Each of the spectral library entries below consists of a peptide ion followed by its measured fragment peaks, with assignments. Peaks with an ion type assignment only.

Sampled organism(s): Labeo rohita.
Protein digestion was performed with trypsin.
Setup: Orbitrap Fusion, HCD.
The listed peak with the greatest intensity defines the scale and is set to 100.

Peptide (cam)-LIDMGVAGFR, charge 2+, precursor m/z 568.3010
- 120.080(4) imm. F
- 143.117(86) a1
- 175.117(8) y1
- 201.122(13) internal ID-CO
- 229.117(10) internal ID
- 256.200(66) a2
- 284.196(5) b2
- 304.093(3) internal DMG
- 361.194(2) y3-H2O
- 362.180(1) y3-NH3
- 379.205(3) y3
- 399.221(12) b3
- 433.219(3) y4-NH3
- 450.242(6) y4
- 549.309(4) y5
- 606.332(19) y6
- 737.372(27) y7
- 834.379(2) y8-H2O
- 835.376(2) y8-NH3
- 852.398(100) y8
- 965.482(24) y9
Confidence in the match: 85%

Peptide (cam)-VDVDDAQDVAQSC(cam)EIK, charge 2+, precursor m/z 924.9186
- 129.101(76) a1
- 147.112(9) y1
- 244.127(20) a2
- 260.194(6) y2
- 272.122(100) b2
- 371.189(23) b3
- 389.241(5) y3
- 486.217(11) b4
- 549.262(11) y4
- 601.242(28) b5
- 636.296(22) y5
- 672.281(13) b6
- 764.357(15) y6
- 800.348(7) b7
- 835.392(39) y7
- 897.358(7) b8-H2O
- 915.367(9) b8
- 916.390(8) parent-NH3++
- 934.463(24) y8
- 1049.483(34) y9
- 1159.541(6) y10-H2O
- 1160.509(10) y10-NH3
- 1177.540(23) y10
- 1248.580(18) y11
- 1363.610(13) y12
- 1478.624(24) y13
- 1577.694(11) y14
- 1578.684(13) y14 iso1
- 1692.746(9) y15
Confidence in the match: 85%